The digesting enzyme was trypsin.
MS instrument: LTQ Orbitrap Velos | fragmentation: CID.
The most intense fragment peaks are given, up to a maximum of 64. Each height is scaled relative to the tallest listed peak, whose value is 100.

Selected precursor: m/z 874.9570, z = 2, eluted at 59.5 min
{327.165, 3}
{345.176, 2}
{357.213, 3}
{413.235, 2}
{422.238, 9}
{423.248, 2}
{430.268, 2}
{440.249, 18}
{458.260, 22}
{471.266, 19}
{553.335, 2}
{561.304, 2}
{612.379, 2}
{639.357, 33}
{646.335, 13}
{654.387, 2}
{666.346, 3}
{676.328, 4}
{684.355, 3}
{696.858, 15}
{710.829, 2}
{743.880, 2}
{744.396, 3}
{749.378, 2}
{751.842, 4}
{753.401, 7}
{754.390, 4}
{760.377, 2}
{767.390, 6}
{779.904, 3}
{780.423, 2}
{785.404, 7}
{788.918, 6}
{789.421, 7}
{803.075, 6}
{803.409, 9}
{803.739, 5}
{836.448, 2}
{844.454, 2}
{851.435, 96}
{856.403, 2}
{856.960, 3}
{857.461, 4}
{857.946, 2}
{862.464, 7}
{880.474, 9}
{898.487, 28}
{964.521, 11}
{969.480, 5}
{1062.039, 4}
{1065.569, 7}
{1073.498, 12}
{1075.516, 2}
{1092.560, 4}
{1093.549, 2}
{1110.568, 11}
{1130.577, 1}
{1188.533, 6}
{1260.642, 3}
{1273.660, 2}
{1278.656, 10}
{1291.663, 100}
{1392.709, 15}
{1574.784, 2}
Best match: TAALTPETLPDPAPQAR [0.99]
Elemental formula: C76H125N21O26; Error: -6.3 ppm; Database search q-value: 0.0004
Marked peaks:
471.27: y4
639.36: y6
754.39: y7
851.44: y8
964.52: y9
1065.57: y10
1291.66: y12
646.34: y12++
1392.71: y13
696.86: y13++
753.40: y14++
788.92: y15++
357.21: b4
458.26: b5
684.36: b7
785.40: b8
898.49: b9
1110.57: b11
1278.66: b13
1273.66: y12-H2O
744.40: y14-H2O++
440.25: b5-H2O
666.35: b7-H2O
767.39: b8-H2O
880.47: b9-H2O
1092.56: b11-H2O
1260.64: b13-H2O
430.27: a5
789.42: y15++ 13C